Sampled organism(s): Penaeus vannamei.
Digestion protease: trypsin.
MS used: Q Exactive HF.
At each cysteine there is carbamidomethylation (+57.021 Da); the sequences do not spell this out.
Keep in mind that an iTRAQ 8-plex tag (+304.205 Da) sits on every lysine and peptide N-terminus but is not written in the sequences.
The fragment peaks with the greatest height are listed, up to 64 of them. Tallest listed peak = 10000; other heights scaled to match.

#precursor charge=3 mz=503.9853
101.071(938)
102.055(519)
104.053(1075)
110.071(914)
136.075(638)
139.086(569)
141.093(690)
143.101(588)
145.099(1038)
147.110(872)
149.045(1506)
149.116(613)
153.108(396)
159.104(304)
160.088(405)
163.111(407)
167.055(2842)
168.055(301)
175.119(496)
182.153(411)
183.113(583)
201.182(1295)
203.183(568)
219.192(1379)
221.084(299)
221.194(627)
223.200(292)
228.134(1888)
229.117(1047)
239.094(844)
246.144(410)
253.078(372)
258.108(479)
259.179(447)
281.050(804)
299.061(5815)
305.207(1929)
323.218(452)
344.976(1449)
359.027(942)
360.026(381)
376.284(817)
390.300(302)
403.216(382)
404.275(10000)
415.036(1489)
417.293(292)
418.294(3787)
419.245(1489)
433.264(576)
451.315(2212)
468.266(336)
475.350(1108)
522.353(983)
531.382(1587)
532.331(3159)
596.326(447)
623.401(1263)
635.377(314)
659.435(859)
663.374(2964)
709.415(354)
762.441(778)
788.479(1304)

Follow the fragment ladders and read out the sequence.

The precursor m/z of 503.9853 at charge 3+ translates to a neutral mass of 1508.934 Da.

Reading the y ions from the C-terminus, with water plus a proton (19.018) as the start:
y1 451.315: +432.297 = K(+304.21)
y2 522.353: +71.038 = A
y3 623.401: +101.048 = T
Intact peptide (MH+) less the final y ion: 886.54 = an unresolved gap

b series from the N-terminal end, starting value H+ (1.007):
b1 418.294: +417.287 = L/I with the terminal +304.21
b2 531.382: +113.088 = L/I
b3 659.435: +128.053 = Q
b4 788.479: +129.044 = E

Joining the ladders at b 788.479 and y 623.401: 99.07 = V

LIQEVTAK matches; calculated mass 1508.939 Da. The ladders do not distinguish L from I.

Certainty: confident, 99%
Explained peaks:
418.294	b1
451.315	y1
531.382	b2
788.479	b4
623.401	y3
522.353	y2
101.071	imm. Q
659.435	b3
102.055	imm. E
390.300	a1